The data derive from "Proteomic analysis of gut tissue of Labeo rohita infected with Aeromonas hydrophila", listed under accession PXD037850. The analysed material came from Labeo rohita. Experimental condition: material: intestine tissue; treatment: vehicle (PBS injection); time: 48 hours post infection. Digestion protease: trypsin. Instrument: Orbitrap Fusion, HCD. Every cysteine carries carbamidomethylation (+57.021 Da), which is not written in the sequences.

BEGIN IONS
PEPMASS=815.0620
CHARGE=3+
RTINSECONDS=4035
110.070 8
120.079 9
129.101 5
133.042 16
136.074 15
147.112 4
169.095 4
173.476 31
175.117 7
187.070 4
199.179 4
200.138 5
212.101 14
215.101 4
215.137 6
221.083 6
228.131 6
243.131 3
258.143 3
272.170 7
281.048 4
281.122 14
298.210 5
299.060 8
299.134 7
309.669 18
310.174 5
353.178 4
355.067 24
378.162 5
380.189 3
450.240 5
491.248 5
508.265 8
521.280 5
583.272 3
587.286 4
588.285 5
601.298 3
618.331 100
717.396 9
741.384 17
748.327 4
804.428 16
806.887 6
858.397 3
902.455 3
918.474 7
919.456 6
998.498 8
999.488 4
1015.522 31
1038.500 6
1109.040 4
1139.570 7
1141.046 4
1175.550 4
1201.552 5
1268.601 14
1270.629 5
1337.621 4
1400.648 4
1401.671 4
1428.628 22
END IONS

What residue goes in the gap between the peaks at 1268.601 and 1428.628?
The difference is 160.027, which corresponds to cysteine (C) with carbamidomethylation, residue mass 160.031.

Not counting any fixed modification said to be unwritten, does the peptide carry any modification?
No reportable modification.

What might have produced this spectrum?
VDYLLHPTAEECPNSVPAFQR (prob. 0.99)

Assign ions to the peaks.
imm(H) 110.070; imm(F) 120.079; imm(C(cam)) 133.042; imm(Y) 136.074; internal-PA 169.095; y1 175.117; internal-PN 212.101; b2 215.101; internal-PNS-H2O 281.122; internal-PNS 299.134; y5 2+ 309.669; b3 378.162; y3 450.240; b4 491.248; y9 2+ 508.265; y4 521.280; y10 2+ 588.285; y5-NH3 601.298; y5 618.331; y6 717.396; b6 741.384; y7 804.428; y8 918.474; y9-NH3 998.498; y9 1015.522; b10 1139.570; y10 1175.550; b11 1268.601; b12 1428.628

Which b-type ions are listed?
b2, b3, b4, b6, b10, b11 and b12.